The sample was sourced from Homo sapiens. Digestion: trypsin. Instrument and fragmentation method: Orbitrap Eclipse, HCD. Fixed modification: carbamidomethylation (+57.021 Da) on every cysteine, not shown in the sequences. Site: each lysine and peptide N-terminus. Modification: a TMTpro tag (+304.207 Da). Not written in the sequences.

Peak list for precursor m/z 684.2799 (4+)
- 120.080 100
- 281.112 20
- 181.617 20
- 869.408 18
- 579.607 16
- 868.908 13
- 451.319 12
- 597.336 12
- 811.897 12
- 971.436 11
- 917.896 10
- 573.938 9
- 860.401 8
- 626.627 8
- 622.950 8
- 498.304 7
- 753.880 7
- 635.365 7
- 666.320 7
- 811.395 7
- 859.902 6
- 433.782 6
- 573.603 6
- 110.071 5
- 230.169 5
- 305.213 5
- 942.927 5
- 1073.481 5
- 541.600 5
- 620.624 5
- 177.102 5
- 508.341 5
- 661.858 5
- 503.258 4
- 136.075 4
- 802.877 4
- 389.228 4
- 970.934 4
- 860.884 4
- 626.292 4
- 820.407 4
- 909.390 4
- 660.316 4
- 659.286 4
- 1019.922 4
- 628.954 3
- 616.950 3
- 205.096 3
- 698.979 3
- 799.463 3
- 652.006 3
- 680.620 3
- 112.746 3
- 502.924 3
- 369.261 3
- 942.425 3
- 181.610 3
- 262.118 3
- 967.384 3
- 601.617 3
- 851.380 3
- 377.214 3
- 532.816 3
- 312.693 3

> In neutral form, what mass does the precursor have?
2733.090 Da, obtained as 4 × (m/z − 1.00728).

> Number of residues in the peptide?
Residues: 17.

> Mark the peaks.
281.112 -> y2 +FD, 369.261 -> b1^2 +K, 433.782 -> b2^2 +E, 498.304 -> b3^2 +E, 532.816 -> b4-98^2, 597.336 -> b5-98^2, 661.858 -> b6-98^2, 917.896 -> b10-98^2, 1019.922 -> b12-98^2, 262.118 -> GFG internal, 120.080 -> immonium F, 305.213 -> tag ion

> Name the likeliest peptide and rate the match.
KEES[Phospho]EES[Phospho]DDDM[Oxidation]GFGLFD - 0.99

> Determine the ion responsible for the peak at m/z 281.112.
That's y2 at m/z 281.112, in other words the last 2 residues (FD), charge 1+.